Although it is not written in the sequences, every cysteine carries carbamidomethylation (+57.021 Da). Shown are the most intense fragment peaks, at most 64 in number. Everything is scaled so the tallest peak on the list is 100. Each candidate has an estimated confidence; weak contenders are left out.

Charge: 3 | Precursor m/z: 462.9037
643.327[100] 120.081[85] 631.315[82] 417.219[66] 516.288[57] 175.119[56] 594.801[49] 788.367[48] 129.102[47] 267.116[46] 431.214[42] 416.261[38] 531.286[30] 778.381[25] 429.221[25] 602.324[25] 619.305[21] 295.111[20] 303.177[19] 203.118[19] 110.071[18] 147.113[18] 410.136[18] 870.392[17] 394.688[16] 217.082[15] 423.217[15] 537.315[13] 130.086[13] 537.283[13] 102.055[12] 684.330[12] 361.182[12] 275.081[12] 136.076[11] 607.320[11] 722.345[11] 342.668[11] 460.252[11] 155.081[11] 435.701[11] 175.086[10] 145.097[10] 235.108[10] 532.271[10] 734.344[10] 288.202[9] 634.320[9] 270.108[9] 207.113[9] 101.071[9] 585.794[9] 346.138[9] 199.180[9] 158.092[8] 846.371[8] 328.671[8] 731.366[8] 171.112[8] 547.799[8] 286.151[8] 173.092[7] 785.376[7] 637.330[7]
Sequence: TPDRVSEADIQR - 0.99
Modifications: none | Elemental formula: C56H95N19O22 | Monoisotopic mass: 1385.6899 Da | Matched intensity: 33% | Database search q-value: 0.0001 | Protein match: Neuroendocrine protein 7B2 (SCG5, P05408) | Neutral mass: 1385.689 Da
Ion assignments: immonium Q = 101.071, immonium E = 102.055, y(1)-NH3 = 158.092, a(2) = 171.112, y(1) = 175.119, y(2)-NH3 = 286.151, y(2) = 303.177, b(6)²⁺ = 328.671, y(3) = 416.261, y(11)³⁺ = 429.221, y(4) = 531.286, y(9)²⁺ = 537.283, y(10)-H2O²⁺ = 585.794, y(10)²⁺ = 594.801, y(5) = 602.324, y(11)-H2O²⁺ = 634.320, y(11)²⁺ = 643.327, int(PDRVSE) = 684.330, y(6) = 731.366, b(7) = 785.376

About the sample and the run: The sample material stems from Homo sapiens. Sample conditions: material: right atrium biopsy; clinical group: mitral valve regurgitation; fraction: 10. Digested with trypsin. Acquisition details: instrument Q Exactive, fragmentation HCD.